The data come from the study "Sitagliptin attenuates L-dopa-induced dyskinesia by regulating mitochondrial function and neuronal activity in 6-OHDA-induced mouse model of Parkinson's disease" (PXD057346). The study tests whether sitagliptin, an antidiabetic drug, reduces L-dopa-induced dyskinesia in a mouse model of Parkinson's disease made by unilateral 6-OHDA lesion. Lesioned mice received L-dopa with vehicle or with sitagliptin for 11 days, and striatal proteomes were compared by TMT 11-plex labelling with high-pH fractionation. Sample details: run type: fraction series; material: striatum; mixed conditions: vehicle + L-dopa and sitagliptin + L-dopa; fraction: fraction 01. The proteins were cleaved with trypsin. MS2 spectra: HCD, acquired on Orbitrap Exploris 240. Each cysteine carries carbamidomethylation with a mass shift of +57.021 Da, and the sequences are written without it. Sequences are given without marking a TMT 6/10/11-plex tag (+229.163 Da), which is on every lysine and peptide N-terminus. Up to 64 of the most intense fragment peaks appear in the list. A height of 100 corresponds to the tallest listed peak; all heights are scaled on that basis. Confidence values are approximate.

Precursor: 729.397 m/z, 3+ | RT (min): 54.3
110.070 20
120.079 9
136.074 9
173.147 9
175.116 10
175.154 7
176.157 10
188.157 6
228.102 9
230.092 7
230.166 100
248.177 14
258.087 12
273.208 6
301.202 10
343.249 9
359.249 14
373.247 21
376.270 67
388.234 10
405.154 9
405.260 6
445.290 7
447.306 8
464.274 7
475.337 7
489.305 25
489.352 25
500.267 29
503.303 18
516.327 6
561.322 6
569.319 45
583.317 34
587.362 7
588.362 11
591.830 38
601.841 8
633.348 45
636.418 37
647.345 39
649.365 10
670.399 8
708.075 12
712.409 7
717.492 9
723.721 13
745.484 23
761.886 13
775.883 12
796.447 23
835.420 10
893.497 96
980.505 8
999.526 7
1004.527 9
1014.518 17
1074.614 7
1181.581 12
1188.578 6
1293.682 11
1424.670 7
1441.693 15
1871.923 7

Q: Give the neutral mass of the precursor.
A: 2185.169 Da; that is (m/z − 1.00728) times 3.

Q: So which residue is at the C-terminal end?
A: Lysine, symbol K.

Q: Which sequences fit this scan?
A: ASKPYCQPCFLK [firm, 99%]

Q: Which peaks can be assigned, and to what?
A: imm(F) at 120.079, imm(Y) at 136.074, internal-PC-CO at 230.092, cleaved tag at 230.166, internal-PC at 258.087, a1+ at 273.208, b1+ at 301.202, b3++ at 373.247, y1+ at 376.270, b2+ at 388.234, internal-PCF at 405.154, internal-SK at 445.290, y2+ at 489.352, b5++ at 503.303, b6++ at 583.317, y3+ at 636.418, b7++ at 647.345, a3+ at 717.492, prec-NH3+++ at 723.721, b3+ at 745.484, b9++ at 775.883, y4+ at 796.447, y5+ at 893.497, y6-NH3+ at 1004.527, y7+ at 1181.581, b7+ at 1293.682, y9-NH3+ at 1424.670, y9+ at 1441.693

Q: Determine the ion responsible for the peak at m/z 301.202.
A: The ion observed at m/z 301.202 is b1+. It represents the first residue (A), charge 1+.

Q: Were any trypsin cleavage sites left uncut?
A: There are none.

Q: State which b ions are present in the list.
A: b1, b2, b3, b5, b6, b7 and b9.